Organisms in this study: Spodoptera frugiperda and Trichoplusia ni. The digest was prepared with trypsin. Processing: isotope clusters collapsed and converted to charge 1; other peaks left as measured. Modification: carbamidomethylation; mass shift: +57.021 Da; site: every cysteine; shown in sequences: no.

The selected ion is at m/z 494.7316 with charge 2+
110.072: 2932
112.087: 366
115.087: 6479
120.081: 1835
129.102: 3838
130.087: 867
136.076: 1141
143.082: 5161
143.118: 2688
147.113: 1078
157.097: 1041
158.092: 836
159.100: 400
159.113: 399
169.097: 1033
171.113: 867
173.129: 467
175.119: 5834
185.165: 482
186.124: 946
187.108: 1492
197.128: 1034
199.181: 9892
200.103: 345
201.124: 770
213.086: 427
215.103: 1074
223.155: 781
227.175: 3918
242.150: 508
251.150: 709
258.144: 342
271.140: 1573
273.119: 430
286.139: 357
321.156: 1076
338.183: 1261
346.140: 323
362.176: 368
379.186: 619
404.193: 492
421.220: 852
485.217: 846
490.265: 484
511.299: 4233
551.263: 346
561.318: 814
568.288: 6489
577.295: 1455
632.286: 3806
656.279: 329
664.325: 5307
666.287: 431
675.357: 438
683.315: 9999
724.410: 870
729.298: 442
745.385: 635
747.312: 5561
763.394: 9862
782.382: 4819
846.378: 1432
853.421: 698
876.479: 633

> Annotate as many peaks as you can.
175.119 = y1 +R | 338.183 = y2 +Y | 485.217 = y3 +M[Oxidation] | 632.286 = y4 +F | 747.312 = y5 +D | 846.378 = y6 +V | 143.082 = b2 +AA | 242.150 = b3 +V | 158.092 = y1-NH3 | 321.156 = y2-NH3 | 421.220 = y3-CH4SO | 568.288 = y4-CH4SO | 683.315 = y5-CH4SO | 729.298 = y5-H2O | 782.382 = y6-CH4SO | 853.421 = y7-CH4SO | 115.087 = a2 | 286.139 = internal-AVD | 112.087 = immonium R-NH3 | 120.081 = immonium F | 136.076 = immonium Y

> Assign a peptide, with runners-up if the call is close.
{"AAVDFM[Oxidation]YR": "99%"}

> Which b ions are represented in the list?
b2 and b3.